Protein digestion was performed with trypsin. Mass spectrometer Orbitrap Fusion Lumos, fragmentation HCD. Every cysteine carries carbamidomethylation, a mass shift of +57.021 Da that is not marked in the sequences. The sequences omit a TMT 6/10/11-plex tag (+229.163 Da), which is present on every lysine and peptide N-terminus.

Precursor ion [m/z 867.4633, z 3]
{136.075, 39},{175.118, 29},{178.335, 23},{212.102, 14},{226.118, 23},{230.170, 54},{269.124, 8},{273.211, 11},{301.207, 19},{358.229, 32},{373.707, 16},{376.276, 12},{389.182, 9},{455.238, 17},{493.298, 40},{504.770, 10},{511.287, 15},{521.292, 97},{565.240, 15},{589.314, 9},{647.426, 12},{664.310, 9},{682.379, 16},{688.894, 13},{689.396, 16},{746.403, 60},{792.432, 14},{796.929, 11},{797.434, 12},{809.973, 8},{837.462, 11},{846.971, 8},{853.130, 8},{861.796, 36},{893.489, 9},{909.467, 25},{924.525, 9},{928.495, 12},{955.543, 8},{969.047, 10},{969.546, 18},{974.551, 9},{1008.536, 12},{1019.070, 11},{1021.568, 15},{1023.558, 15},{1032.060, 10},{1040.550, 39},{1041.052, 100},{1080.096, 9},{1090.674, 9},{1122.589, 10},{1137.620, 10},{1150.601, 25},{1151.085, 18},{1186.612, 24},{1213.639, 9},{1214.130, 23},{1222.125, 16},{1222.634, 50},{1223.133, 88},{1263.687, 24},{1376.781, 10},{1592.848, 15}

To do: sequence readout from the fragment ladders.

Charge 3+ and m/z 867.4633 put the neutral mass of the precursor at 2599.368 Da.

The y ions, taken from the C-terminus, build up from water plus a proton (19.018):
y1 175.118: +156.100 = R
y? 565.240: +390.122 = a gap, left open
y? 664.310: +99.070 = V
y? 1021.568: +357.258 = K(+229.16)
y? 1150.601: +129.033 = E
y? 1263.687: +113.086 = L/I
y? 1376.781: +113.094 = L/I
y? 1592.848: +216.067 = maybe D + T, or E + S; order not shown
From the end of the y ladder to the whole peptide (MH+): 1007.53 = a gap, left open

Reading the b ions from the N-terminus, with a proton (1.007) as the start:
b1 301.207: +300.200 = A with the terminal +229.16
b2 358.229: +57.022 = G
b3 521.292: +163.063 = Y
b5 746.403: +225.111 = maybe P + Q; order not shown
b6 909.467: +163.064 = Y
b7 1008.536: +99.069 = V

These singly charged ions give only part of the sequence: AGY[225.111 Da]YV[216.067 Da]LLEKV[390.122 Da]R. L is written for L/I.

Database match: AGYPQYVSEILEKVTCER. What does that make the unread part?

The gap of 225.111 is PQ, calculated 225.111.
The gap of 216.067 is SE, calculated 216.075.
The gap of 390.122 is TC[+57.0215]E, calculated 390.121.
The whole peptide comes to 2599.372 Da, against 2599.368 measured.

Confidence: almost certain
What each peak is: 175.118 y1, 565.240 y4, 664.310 y5, 1021.568 y6, 511.287 y6++, 1150.601 y7, 1263.687 y8, 1376.781 y9, 688.894 y9++, 1592.848 y11, 796.929 y11++, 1040.550 y15++, 301.207 b1, 358.229 b2, 521.292 b3, 746.403 b5, 909.467 b6, 1008.536 b7, 969.047 b13++, 1213.639 b17++, 837.462 y12-H2O++, 273.211 a1, 493.298 a3, 861.796 prec-NH3+++, 226.118 int PQ, 389.182 int YPQ, 136.075 immonium Y, 230.170 whole tag, 689.396 y9++ isotope, 797.434 y11++ isotope, 969.546 b13++ isotope, 1214.130 b17++ isotope